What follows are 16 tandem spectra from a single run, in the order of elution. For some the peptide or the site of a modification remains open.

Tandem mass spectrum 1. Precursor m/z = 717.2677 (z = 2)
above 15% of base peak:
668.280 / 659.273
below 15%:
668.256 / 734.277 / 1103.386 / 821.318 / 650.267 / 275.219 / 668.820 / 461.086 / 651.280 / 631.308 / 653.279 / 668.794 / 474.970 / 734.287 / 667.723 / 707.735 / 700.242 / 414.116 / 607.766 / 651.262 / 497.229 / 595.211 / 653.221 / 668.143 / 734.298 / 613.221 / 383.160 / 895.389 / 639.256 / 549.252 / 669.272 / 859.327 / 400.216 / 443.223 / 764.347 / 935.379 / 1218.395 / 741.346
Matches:
1) KSDGAC(cam)DSPSS(ph)DK, probability 0.50
2) KSDGAC(cam)DSPS(ph)SDK, probability 0.35
The fragments leave the site open.
Neutral mass: 1432.521 Da
Marked peaks under the best match:
- 668.280: parent-98^2+
- 734.277: b7
- 1103.386: y10
- 821.318: b8
- 700.242: y6
- 595.211: y5-18
- 653.221: y12^2+
- 613.221: y5
- 1218.395: y11

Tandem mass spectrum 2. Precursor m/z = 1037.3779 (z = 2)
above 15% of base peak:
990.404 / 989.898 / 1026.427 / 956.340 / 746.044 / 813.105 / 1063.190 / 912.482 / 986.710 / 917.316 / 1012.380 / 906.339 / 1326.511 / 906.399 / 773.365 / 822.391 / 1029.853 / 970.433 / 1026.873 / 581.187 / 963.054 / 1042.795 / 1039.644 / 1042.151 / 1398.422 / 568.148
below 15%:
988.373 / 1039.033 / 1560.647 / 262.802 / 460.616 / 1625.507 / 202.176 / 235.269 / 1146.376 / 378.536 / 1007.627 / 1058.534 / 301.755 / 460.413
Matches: unidentified
Neutral mass: 2072.741 Da

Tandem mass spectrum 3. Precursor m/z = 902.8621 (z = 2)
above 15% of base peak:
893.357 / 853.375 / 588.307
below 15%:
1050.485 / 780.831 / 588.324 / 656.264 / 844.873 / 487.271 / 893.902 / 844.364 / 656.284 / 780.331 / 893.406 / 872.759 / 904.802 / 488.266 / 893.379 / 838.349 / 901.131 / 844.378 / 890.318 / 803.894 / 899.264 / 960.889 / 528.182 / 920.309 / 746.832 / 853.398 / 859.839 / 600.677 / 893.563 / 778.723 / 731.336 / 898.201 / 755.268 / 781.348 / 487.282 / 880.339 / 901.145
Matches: unassigned
Neutral mass: 1803.710 Da

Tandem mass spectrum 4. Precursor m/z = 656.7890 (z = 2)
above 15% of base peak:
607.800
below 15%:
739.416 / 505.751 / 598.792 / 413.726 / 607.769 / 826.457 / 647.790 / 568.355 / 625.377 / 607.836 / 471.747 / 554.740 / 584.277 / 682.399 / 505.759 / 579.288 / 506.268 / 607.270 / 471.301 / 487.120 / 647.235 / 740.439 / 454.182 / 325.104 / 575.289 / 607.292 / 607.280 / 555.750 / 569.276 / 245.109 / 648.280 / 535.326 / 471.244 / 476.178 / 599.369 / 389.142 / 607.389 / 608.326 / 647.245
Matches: unidentified
Neutral mass: 1311.563 Da

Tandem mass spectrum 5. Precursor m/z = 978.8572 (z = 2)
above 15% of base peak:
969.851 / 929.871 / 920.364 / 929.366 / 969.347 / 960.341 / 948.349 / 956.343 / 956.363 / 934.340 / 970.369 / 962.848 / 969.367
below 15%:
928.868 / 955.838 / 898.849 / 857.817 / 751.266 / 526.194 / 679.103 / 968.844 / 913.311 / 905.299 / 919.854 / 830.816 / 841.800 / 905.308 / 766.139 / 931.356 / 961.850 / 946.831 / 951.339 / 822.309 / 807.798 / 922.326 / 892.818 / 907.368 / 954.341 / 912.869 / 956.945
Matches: no peptide assigned
Neutral mass: 1955.700 Da

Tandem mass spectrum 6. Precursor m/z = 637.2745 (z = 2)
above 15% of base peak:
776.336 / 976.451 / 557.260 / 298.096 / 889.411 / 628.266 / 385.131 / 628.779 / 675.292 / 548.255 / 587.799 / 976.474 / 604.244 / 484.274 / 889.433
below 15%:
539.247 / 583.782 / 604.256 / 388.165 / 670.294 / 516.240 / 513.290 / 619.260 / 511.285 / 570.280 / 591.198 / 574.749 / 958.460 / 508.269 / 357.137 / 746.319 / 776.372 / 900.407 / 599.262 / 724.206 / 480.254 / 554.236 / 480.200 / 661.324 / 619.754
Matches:
1) C(cam)HSLTASY(ph)VR, probability 0.99
Neutral mass: 1272.534 Da
Marked peaks:
- 776.336: y6
- 976.451: y8
- 557.260: y9^2+
- 298.096: b2
- 889.411: y7
- 628.266: parent-18^2+
- 385.131: b3
- 675.292: y5
- 548.255: y9-18^2+
- 604.244: y4
- 670.294: b6
- 357.137: a3
- 599.262: b5
- 480.200: b4-18

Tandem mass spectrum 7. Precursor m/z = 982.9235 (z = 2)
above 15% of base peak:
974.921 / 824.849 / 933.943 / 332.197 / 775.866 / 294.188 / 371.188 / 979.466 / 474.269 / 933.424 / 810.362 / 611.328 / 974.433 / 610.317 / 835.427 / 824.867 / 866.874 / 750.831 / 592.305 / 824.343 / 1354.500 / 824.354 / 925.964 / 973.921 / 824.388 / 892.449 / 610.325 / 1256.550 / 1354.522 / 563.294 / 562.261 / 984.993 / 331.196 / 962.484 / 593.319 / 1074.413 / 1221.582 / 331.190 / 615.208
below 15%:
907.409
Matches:
1) MTSLETKTSDT(ph)ETEPSK, probability 0.35
2) MTSLETKTSDTET(ph)EPSK, probability 0.25
3) MTSLETKTS(ph)DTETEPSK, probability 0.20
The fragments leave the site open.
Neutral mass: 1963.832 Da
Marked peaks under the best match:
- 933.943: parent-98^2+
- 979.466: b9
- 866.874: y15^2+
- 973.921: parent-18^2+
- 892.449: b8
- 562.261: b5
- 331.196: y3

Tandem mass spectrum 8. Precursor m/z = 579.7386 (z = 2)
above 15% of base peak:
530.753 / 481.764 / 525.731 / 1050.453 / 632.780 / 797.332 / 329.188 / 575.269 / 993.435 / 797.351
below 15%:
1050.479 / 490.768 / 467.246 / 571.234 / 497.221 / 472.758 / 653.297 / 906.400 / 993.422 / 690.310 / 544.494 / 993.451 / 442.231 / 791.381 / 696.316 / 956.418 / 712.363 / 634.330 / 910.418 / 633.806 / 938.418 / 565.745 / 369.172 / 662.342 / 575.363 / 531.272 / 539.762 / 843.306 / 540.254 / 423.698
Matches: unassigned
Neutral mass: 1157.463 Da

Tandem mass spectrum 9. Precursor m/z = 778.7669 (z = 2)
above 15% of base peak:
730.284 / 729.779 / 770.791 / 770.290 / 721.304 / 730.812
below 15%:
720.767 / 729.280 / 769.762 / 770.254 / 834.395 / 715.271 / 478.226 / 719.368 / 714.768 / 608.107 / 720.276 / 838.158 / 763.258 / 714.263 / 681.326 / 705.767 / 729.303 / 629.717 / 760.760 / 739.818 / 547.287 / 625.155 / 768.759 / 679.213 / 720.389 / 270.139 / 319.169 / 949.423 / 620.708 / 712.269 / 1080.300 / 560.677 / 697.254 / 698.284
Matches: no confident match
Neutral mass: 1555.519 Da

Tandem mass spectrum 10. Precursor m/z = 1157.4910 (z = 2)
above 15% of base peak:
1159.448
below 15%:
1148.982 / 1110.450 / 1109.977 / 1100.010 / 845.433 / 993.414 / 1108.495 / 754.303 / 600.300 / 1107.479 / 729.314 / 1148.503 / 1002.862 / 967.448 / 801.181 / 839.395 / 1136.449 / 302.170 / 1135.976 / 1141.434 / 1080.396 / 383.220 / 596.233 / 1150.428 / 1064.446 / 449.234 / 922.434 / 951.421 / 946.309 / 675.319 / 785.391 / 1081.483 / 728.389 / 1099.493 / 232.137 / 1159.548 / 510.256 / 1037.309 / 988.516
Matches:
1) VSITSEVESTSNS(ph)PSSSS(ph)LQK, probability 0.15
2) VSITSEVESTSNS(ph)PSSS(ph)SLQK, probability 0.10
3) VSITSEVESTSNS(ph)PSS(ph)SSLQK, probability 0.10
The fragments leave the site open.
Neutral mass: 2312.967 Da
Marked peaks under the best match:
- 1148.982: parent-17^2+
- 845.433: b8
- 1108.495: parent-98^2+
- 729.314: y6
- 1148.503: parent-18^2+
- 1080.396: y9
- 1064.446: y19^2+

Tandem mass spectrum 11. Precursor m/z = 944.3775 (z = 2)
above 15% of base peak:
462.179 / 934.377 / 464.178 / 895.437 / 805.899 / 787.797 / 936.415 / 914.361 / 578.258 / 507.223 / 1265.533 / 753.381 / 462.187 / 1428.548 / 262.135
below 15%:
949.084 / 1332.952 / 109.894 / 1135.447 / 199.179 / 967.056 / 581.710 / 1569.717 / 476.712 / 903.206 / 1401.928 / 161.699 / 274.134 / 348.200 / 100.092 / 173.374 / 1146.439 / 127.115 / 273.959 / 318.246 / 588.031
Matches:
1) C(cam)MAVYQTY(ph)VNAMNDK, probability 0.60
2) C(cam)MAVYQT(ph)YVNAMNDK, probability 0.25
The fragments leave the site open.
Neutral mass: 1886.740 Da
Marked peaks under the best match:
- 578.258: y5
- 507.223: y4
- 462.187: b4
- 262.135: y2
- 1135.447: y9

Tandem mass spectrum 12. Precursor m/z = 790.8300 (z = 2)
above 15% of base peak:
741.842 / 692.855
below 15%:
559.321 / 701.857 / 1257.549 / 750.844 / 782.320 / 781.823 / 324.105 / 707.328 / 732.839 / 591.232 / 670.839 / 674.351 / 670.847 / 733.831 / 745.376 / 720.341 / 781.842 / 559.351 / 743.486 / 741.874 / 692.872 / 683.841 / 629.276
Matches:
1) S(ph)RPTS(ph)FADELAAR, probability 0.70
2) S(ph)RPT(ph)SFADELAAR, probability 0.25
The fragments leave the site open.
Neutral mass: 1579.645 Da
Marked peaks under the best match:
- 741.842: parent-98^2+
- 559.321: y5
- 1257.549: y11
- 782.320: parent-17^2+
- 781.823: parent-18^2+
- 324.105: b2
- 707.328: y12^2+
- 591.232: b5-98
- 674.351: y6
- 745.376: y7
- 629.276: y11^2+

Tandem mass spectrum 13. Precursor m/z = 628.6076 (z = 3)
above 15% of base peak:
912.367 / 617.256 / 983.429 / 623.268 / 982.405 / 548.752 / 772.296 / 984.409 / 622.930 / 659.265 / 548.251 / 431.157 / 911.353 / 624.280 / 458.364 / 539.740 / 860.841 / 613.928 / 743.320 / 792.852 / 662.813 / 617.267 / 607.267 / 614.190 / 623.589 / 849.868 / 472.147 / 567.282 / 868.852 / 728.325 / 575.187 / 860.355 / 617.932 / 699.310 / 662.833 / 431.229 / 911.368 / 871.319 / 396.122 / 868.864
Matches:
1) WDEMNILATY(ph)HPADK, probability 0.90
Neutral mass: 1882.801 Da
Marked peaks:
- 623.268: parent-17^3+ M+1
- 982.405: y8
- 548.752: y9^2+ M+1
- 772.296: b6-17
- 622.930: parent-17^3+
- 548.251: y9^2+
- 431.157: b3
- 539.740: y9-17^2+
- 860.841: b14-17^2+
- 860.355: b14-18^2+
- 911.368: y7

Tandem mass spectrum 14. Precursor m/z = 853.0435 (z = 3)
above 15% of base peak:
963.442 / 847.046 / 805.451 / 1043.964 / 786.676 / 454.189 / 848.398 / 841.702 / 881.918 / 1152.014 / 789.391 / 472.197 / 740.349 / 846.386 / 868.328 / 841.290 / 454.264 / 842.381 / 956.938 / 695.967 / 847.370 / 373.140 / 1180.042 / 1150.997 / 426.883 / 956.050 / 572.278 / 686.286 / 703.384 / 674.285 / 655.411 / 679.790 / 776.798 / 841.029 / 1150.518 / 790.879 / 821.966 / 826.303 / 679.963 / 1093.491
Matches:
1) EAGDVC(cam)YADVY(ph)RDGTGVVEFVR, probability 0.90
Neutral mass: 2556.109 Da
Marked peaks:
- 963.442: y16^2+
- 847.046: parent-18^3+
- 805.451: y7
- 454.189: b5-18
- 881.918: y15^2+
- 472.197: b5
- 846.386: y14^2+
- 868.328: b15-17^2+
- 847.370: parent-17^3+
- 373.140: b4
- 1150.518: y19^2+
- 826.303: b14^2+

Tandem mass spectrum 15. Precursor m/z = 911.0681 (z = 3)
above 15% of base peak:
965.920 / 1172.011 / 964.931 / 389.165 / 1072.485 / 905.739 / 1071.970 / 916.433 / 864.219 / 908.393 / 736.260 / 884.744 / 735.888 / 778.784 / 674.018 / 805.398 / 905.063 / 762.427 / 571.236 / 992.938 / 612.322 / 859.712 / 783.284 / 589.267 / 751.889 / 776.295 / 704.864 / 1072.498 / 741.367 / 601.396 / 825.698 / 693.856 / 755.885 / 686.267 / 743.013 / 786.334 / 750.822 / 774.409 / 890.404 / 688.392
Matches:
1) TGTEAEDVLGELEY(ph)DKVPY(ph)SSLR, probability 0.50
Neutral mass: 2730.182 Da
Marked peaks:
- 1172.011: y19^2+
- 964.931: y15^2+
- 389.165: b4
- 1071.970: y17^2+
- 916.433: b9
- 908.393: y14^2+
- 905.063: parent-18^3+
- 571.236: b6-18
- 686.267: b7-18

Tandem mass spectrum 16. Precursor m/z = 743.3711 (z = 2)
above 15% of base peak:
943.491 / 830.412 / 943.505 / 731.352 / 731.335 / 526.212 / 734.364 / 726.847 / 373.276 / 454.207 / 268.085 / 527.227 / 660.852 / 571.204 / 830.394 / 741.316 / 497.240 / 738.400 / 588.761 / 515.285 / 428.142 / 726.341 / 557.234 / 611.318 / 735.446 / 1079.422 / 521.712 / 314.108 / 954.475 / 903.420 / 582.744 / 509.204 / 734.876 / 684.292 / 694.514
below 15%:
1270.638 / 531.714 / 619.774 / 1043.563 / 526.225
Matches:
1) QSNNVLVY(ph)DLLK, probability 0.90
Neutral mass: 1484.728 Da
Marked peaks:
- 943.491: y7
- 830.412: y6
- 731.335: y5
- 734.364: parent-18^2+
- 373.276: y3
- 1270.638: y10
- 526.225: b5-17

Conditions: The sample originates from Homo sapiens. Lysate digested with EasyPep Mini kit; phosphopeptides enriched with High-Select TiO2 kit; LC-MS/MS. Sample conditions: strain: HEK293T; material: cell lysate; extract: TiO2 phosphopeptide enrichment. Cleaved with trypsin.